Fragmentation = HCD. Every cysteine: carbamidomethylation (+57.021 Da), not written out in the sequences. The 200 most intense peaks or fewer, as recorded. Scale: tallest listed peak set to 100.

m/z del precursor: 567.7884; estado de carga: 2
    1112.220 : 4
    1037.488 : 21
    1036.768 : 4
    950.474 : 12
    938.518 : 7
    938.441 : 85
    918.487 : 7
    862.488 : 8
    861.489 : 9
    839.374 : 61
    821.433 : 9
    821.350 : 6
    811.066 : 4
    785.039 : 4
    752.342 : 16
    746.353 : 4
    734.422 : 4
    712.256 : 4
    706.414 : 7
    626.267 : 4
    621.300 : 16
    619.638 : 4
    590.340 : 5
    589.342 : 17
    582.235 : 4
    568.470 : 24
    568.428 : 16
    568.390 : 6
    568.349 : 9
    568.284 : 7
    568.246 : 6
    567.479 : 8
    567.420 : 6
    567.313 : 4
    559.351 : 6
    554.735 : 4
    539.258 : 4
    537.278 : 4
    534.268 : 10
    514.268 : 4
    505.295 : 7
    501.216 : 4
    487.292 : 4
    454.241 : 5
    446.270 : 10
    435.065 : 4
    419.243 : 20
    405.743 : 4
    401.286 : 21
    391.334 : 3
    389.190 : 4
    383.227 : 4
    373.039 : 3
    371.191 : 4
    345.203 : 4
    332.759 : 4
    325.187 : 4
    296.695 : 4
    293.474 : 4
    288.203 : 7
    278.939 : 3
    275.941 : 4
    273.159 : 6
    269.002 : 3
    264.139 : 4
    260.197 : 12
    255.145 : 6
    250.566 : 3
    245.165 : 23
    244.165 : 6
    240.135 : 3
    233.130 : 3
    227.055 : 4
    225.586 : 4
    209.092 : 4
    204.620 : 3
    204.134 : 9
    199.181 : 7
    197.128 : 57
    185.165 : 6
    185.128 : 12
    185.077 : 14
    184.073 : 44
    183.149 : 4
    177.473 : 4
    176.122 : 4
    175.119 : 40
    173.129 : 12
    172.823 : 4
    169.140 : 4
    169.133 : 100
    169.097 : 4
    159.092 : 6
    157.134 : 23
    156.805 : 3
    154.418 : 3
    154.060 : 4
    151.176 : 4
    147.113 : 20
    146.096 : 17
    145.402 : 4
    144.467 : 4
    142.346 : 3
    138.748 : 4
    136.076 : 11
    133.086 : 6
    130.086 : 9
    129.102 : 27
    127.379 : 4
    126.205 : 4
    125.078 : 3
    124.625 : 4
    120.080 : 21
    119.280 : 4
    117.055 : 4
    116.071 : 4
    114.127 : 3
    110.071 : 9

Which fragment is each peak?
y1: 175.119
y2: 288.203
y3: 419.243
y4: 534.268
y5: 621.300
y6: 752.342
y7: 839.374
y8: 938.441
b2: 197.128
b4: 383.227
b5: 514.268
a2: 169.133
y1 M+1: 176.122

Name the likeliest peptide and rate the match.
PVVSMSDMLR, probability 0.99